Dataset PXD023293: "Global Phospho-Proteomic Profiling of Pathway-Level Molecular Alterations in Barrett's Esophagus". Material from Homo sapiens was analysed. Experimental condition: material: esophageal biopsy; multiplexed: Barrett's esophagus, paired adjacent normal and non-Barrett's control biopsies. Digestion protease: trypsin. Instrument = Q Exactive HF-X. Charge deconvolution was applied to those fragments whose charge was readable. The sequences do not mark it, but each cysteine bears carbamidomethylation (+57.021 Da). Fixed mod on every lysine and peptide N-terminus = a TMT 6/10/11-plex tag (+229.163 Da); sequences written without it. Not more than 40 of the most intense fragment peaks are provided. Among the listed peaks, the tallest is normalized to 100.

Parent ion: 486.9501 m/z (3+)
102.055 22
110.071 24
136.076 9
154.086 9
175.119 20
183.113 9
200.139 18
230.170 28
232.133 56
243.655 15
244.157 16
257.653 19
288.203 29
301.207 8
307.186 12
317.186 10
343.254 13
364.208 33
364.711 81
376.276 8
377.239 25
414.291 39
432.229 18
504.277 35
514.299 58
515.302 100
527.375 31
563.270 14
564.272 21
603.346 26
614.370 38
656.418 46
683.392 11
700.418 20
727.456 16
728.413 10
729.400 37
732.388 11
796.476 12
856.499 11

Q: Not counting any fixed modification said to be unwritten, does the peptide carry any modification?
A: No, none.

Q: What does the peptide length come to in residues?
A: It has 11 residues.

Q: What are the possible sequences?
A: LALEAEVSELR
ID confidence: 99%

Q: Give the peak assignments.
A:
102.055	imm E
175.119	y1
230.170	intact tag
288.203	y2
343.254	b1
414.291	b2
504.277	y4
527.375	b3
603.346	y5
656.418	b4
727.456	b5
732.388	y6
856.499	b6

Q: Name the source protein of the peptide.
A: Myosin-14 (MYH14, Q7Z406), residues 1244 to 1254.